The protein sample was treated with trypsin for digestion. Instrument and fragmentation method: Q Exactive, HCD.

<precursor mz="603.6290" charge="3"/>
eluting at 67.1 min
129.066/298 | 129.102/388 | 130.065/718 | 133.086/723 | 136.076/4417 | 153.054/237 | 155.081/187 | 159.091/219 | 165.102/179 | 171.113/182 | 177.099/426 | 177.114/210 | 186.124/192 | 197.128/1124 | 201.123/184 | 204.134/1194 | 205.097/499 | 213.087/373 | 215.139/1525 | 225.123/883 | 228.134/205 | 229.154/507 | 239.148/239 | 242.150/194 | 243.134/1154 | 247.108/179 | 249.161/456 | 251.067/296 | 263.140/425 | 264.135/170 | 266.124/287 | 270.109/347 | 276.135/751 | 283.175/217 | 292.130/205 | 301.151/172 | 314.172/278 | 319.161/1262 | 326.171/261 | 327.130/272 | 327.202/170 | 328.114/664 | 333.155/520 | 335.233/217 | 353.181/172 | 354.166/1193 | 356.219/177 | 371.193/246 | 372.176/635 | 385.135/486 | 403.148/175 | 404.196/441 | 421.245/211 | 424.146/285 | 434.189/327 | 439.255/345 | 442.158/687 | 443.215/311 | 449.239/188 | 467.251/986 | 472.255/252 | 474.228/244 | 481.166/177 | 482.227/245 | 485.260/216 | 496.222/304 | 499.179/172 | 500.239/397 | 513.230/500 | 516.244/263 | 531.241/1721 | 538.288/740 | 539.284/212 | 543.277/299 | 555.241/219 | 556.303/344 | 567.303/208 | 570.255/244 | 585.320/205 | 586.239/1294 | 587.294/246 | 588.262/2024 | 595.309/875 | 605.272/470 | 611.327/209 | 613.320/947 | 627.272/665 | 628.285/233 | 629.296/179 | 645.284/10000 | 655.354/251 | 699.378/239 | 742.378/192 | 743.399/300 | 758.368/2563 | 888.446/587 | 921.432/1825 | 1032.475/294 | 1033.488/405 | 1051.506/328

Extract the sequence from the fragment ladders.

The precursor at m/z 603.6290 with charge 3+ has a neutral mass of 1807.865 Da.

y ladder from the C-terminus, baseline water + proton = 19.018:
y2 204.134: +185.116 = perhaps G + K (order unknown)
y3 319.161: +115.027 = D
y4 434.189: +115.028 = D
y5 531.241: +97.052 = P
y6 588.262: +57.021 = G
y7 645.284: +57.022 = G
y8 758.368: +113.084 = L/I
y9 921.432: +163.064 = Y
Step from the last y ion to MH+: 887.44 = a gap that this step does not resolve

The b ladder begins at 1.007 (a proton) and is read from the N-terminus:
b2 243.134: +242.127 = perhaps E + L/I, or K + N (order unknown)
b3 372.176: +129.042 = E
b4 485.260: +113.084 = L/I
b5 556.303: +71.043 = A
b6 613.320: +57.017 = G
b8 888.446: +275.126 = perhaps F + Q, or K + M(+15.99) (order unknown)
b9 1051.506: +163.060 = Y

Sequence with mass gaps: <242.127>ELAG<275.126>YLGGPDD<185.116>. L stands for leucine or isoleucine, which have the same mass.

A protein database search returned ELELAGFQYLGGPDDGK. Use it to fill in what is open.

EL accounts for the 242.127 gap (calc. 242.127).
FQ accounts for the 275.126 gap (calc. 275.127).
GK accounts for the 185.116 gap (calc. 185.116).
Total: 1807.863 Da calculated, 1807.865 Da from the precursor.

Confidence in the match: 0.99
Fragment assignments: {"y2": 204.134, "y3": 319.161, "y4": 434.189, "y5": 531.241, "y5^2": 266.124, "y6": 588.262, "y7": 645.284, "y8": 758.368, "y9": 921.432, "b2": 243.134, "b3": 372.176, "b4": 485.260, "b5": 556.303, "b6": 613.320, "b8": 888.446, "b9": 1051.506, "y1-H2O": 129.102, "y2-H2O": 186.124, "y3-H2O": 301.151, "y5-H2O": 513.230, "y6-H2O": 570.255, "y7-H2O": 627.272, "y10-H2O^2": 516.244, "b2-H2O": 225.123, "b3-H2O": 354.166, "b4-H2O": 467.251, "b5-H2O": 538.288, "b6-H2O": 595.309, "b7-H2O": 742.378, "a2": 215.139, "a6": 585.320, "internal AG": 129.066, "internal GP": 155.081, "internal LG": 171.113, "internal GF": 205.097, "internal PD": 213.087, "internal LGG": 228.134, "internal LAG": 242.150, "internal QY-CO": 264.135, "internal GPD": 270.109, "internal FQ": 276.135, "internal QY": 292.130, "internal ELA": 314.172, "internal GGPD": 327.130, "internal PDD": 328.114, "internal GFQ": 333.155, "internal LEL": 356.219, "internal ELAG": 371.193, "internal GPDD": 385.135, "internal AGFQ": 404.196, "internal GFQY": 496.222, "imm(Y)": 136.076}